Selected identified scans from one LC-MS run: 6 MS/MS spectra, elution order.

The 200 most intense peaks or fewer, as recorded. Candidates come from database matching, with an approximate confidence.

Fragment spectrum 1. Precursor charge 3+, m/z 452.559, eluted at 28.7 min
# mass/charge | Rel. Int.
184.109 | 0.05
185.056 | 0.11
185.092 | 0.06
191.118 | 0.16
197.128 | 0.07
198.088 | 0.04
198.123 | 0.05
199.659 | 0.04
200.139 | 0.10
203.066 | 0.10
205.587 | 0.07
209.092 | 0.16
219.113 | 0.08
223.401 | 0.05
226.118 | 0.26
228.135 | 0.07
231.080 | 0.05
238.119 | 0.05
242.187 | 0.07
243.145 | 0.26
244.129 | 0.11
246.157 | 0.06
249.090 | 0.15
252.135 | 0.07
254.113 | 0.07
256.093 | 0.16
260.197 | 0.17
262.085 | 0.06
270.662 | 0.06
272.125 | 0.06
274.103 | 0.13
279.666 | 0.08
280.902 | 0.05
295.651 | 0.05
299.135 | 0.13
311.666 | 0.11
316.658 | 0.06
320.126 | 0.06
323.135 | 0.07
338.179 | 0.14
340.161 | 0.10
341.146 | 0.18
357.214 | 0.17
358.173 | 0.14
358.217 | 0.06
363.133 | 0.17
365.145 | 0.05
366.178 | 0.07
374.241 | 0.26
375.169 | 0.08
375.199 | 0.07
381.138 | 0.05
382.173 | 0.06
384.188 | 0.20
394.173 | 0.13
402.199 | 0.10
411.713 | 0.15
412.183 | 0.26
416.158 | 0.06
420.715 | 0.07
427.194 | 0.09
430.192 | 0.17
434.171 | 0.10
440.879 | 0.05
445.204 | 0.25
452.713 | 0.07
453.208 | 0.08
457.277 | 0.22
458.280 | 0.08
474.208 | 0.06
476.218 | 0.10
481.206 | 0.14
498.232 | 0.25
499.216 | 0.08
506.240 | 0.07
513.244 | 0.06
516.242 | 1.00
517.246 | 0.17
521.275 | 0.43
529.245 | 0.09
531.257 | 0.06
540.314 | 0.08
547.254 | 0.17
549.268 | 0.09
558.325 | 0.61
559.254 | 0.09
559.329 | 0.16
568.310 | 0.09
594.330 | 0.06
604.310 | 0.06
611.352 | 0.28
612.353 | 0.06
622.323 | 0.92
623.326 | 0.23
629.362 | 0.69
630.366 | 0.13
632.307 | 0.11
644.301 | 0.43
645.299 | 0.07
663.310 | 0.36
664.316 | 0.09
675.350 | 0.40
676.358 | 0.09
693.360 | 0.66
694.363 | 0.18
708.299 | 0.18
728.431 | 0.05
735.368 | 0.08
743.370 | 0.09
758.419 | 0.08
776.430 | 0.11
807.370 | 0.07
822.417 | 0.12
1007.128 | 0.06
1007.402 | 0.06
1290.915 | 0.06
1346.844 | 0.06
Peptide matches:
1) NKDSAFATM(+15.99)NLK - 0.99
Calculated mass: 1354.6551 Da | Source protein: Uncharacterized protein (CT1940, Q8KB51) | Neutral mass: 1354.655 Da
Fragment assignments: {"185.056": "int DS-H2O", "191.118": "int AF-CO", "200.139": "int NL-CO", "203.066": "int DS", "219.113": "int AF", "226.118": "b2-NH3", "228.135": "int NL", "231.080": "int TM(+15.99)-H2O", "242.187": "y2-H2O", "243.145": "b2", "244.129": "int KD", "249.090": "int TM(+15.99)", "256.093": "int DSA-H2O", "260.197": "y2", "262.085": "int M(+15.99)N", "274.103": "int DSA", "279.666": "y5-CH4SO 2+", "311.666": "y5 2+", "320.126": "int ATM(+15.99)", "338.179": "y6-H2O 2+", "340.161": "b3-H2O", "341.146": "b3-NH3", "357.214": "y3-NH3", "358.173": "b3", "358.217": "y3-NH3 isotope", "363.133": "int TM(+15.99)N", "374.241": "y3", "375.169": "int M(+15.99)NL", "402.199": "int KDSA", "411.713": "y7-H2O 2+", "420.715": "y7 2+", "427.194": "b4-H2O", "434.171": "int ATM(+15.99)N", "445.204": "b4", "457.277": "y4-CH4SO", "458.280": "y4-CH4SO isotope", "476.218": "int TM(+15.99)NL", "498.232": "b5-H2O", "499.216": "b5-NH3", "516.242": "b5", "517.246": "b5 isotope", "521.275": "y4", "558.325": "y5-CH4SO", "559.329": "y5-CH4SO isotope", "604.310": "y5-H2O", "622.323": "y5", "623.326": "y5 isotope", "629.362": "y6-CH4SO", "630.366": "y6-CH4SO isotope", "663.310": "b6", "664.316": "b6 isotope", "675.350": "y6-H2O", "676.358": "y6-H2O isotope", "693.360": "y6", "694.363": "y6 isotope", "776.430": "y7-CH4SO", "822.417": "y7-H2O"}

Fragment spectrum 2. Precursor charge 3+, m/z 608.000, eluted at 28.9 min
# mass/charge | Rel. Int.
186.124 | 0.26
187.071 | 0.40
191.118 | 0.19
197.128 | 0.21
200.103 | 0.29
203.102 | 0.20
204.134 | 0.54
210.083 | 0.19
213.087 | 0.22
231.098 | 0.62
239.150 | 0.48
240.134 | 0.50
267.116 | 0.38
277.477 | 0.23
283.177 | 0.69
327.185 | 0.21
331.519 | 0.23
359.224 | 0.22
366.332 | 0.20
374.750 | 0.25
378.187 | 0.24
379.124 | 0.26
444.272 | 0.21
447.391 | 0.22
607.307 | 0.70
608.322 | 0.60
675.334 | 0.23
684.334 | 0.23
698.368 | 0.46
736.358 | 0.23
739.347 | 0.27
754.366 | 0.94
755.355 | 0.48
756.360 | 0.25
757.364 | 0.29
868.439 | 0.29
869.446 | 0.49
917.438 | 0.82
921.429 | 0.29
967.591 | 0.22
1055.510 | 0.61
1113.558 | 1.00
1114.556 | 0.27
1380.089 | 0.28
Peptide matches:
1) VAQKPGKPVYFGTTGSGK - 0.90
Calculated mass: 1820.9785 Da | Source protein: Molybdopterin molybdenumtransferase (moeA, Q8KCT1) | Neutral mass: 1820.978 Da
Fragment assignments: {"186.124": "y2-H2O", "204.134": "y2", "283.177": "int KPG", "444.272": "b9-H2O 2+", "698.368": "y14 2+", "736.358": "y8-H2O", "754.366": "y8", "917.438": "y9", "1113.558": "y11", "1114.556": "y11 isotope"}

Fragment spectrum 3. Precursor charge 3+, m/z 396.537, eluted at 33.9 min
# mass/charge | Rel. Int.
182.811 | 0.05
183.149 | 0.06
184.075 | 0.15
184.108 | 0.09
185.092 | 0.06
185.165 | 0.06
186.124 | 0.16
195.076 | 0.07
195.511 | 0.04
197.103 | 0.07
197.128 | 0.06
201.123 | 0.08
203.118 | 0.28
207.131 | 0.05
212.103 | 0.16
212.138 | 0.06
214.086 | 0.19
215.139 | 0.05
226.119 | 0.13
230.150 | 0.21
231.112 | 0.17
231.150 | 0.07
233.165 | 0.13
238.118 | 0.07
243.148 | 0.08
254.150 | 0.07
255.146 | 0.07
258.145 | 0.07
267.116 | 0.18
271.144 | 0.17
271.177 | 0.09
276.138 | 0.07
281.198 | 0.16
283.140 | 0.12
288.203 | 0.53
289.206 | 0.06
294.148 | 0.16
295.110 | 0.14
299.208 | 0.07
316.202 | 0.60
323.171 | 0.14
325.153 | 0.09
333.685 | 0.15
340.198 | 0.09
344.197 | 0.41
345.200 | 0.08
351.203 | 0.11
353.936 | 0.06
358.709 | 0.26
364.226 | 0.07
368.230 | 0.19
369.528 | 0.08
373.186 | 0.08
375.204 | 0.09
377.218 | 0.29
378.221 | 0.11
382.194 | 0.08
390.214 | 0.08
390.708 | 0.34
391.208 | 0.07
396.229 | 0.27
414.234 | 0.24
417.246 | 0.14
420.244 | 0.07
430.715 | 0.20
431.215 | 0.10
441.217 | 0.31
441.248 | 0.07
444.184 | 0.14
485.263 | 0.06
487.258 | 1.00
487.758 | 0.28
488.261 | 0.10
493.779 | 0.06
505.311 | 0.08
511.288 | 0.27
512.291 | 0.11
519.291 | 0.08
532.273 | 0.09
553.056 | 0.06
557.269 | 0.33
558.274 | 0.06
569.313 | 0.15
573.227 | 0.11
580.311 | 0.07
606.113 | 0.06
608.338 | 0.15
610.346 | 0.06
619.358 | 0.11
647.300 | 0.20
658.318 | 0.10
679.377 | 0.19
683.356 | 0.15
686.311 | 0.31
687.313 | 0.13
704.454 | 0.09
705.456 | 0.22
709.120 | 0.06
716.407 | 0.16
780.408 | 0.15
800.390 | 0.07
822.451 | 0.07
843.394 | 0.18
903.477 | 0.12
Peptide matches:
1) M(+15.99)FLPNKFM(+15.99)K - 0.90
Calculated mass: 1186.5879 Da | Source protein: Sulfide-quinone reductase, putative (CT0117, Q8KG51) | Neutral mass: 1186.589 Da
Fragment assignments: {"230.150": "y2-CH4SO", "231.112": "b2-CH4SO", "267.116": "a2", "276.138": "y2-H2O", "294.148": "y2", "295.110": "b2", "344.197": "b3-CH4SO", "345.200": "b3-CH4SO isotope", "358.709": "y6-CH4SO 2+", "375.204": "precursor-CH4SO 3+", "377.218": "y3-CH4SO", "378.221": "y3-CH4SO isotope", "382.194": "y6-NH3 2+", "390.708": "y6 2+", "391.208": "y6 2+ isotope", "441.217": "y3", "441.248": "b4-CH4SO", "505.311": "y4-CH4SO", "569.313": "y4", "619.358": "y5-CH4SO", "683.356": "y5", "716.407": "y6-CH4SO", "780.408": "y6"}

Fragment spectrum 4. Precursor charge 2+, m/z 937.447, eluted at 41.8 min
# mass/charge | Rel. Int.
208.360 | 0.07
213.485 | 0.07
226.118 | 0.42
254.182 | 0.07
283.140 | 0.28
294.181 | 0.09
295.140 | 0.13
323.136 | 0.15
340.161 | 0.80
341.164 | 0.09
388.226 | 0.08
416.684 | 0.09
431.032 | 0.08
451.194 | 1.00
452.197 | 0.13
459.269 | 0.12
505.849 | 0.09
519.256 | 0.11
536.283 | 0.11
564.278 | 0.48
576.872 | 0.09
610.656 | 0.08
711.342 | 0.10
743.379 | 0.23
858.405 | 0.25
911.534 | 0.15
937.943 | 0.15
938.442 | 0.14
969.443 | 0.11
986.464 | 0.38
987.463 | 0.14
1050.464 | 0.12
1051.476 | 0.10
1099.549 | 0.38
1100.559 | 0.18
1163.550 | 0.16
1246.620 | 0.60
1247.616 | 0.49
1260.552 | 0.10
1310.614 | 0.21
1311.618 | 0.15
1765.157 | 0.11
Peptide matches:
1) (-17.03)-QGGPQIFIQDM(+15.99)NSGQVR - 0.90
Calculated mass: 1872.8788 Da | Source protein: Protein TolB homolog (CT0636, Q8KEQ0) | Neutral mass: 1872.879 Da
Fragment assignments: {"283.140": "int GPQ", "295.140": "a4", "323.136": "b4", "340.161": "int GGPQ", "341.164": "int GGPQ isotope", "451.194": "b5", "452.197": "b5 isotope", "459.269": "y4", "536.283": "a6", "564.278": "b6", "711.342": "b7", "743.379": "y7-CH4SO", "858.405": "y8-CH4SO", "986.464": "y9-CH4SO", "987.463": "y9-CH4SO isotope", "1050.464": "y9", "1051.476": "y9 isotope", "1099.549": "y10-CH4SO", "1100.559": "y10-CH4SO isotope", "1163.550": "y10", "1246.620": "y11-CH4SO", "1247.616": "y11-CH4SO isotope", "1310.614": "y11", "1311.618": "y11 isotope"}

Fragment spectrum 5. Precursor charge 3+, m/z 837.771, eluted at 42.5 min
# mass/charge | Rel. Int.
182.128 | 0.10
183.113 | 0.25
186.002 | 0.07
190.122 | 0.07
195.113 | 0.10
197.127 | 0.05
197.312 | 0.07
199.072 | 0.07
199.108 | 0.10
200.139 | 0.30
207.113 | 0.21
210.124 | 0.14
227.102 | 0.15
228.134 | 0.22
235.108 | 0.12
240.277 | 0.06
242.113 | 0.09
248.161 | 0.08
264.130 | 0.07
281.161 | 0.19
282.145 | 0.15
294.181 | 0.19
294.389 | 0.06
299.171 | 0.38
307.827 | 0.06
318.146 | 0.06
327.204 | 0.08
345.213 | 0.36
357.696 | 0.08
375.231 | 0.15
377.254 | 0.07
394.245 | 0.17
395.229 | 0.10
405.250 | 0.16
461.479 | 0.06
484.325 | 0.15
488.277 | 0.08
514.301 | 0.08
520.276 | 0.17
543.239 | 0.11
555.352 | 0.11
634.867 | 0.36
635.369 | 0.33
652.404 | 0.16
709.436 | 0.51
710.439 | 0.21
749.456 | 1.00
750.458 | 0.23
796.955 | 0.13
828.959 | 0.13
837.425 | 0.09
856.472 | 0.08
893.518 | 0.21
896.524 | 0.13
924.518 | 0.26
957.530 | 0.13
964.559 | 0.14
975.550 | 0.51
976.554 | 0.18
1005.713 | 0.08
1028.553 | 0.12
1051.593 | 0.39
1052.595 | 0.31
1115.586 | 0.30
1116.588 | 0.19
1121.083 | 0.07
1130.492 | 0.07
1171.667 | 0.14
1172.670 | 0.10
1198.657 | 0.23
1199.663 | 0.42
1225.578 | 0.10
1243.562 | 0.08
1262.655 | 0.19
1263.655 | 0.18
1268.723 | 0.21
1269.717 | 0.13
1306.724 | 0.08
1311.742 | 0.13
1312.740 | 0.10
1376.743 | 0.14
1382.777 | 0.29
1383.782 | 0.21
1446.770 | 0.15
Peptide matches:
1) TASSPESGTAPSGLPPVPEPPPLPTK - 0.90
Calculated mass: 2510.2904 Da | Source protein: DNA polymerase III subunit gamma/tau (dnaZX, Q8KCT6) | Neutral mass: 2510.291 Da
Fragment assignments: {"242.113": "b3-H2O", "248.161": "y2", "294.181": "int PPV", "327.204": "y3-H2O", "345.213": "y3", "375.231": "y7 2+", "405.250": "int PPPL", "488.277": "y9 2+", "520.276": "int PPVPE", "543.239": "int PESGTA", "555.352": "y5", "634.867": "y12 2+", "635.369": "y12 2+ isotope", "652.404": "y6", "749.456": "y7", "750.458": "y7 isotope", "957.530": "y9-H2O", "975.550": "y9", "976.554": "y9 isotope", "1130.492": "b13", "1171.667": "y11", "1172.670": "y11 isotope", "1225.578": "b14-H2O", "1268.723": "y12", "1269.717": "y12 isotope"}

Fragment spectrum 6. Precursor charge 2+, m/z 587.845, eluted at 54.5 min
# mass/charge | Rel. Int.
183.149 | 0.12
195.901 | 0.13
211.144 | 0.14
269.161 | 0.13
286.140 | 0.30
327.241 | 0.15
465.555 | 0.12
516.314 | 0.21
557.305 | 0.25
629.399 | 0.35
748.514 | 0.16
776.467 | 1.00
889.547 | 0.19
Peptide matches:
1) GDLLFLLVER - 0.90
Calculated mass: 1173.6758 Da | Source protein: Serine protease (CT1447, Q8KCH4) | Neutral mass: 1173.675 Da
Fragment assignments: {"286.140": "b3", "516.314": "y4", "629.399": "y5", "776.467": "y6", "889.547": "y7"}

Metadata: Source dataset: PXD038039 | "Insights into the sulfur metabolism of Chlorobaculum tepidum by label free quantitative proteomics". Species of origin: Chlorobaculum tepidum TLS. Experimental condition: material: extracellular sulfur globules; time: 20 hours post incubation. Proteins were subjected to digestion with trypsin. Ions fragmented via HCD.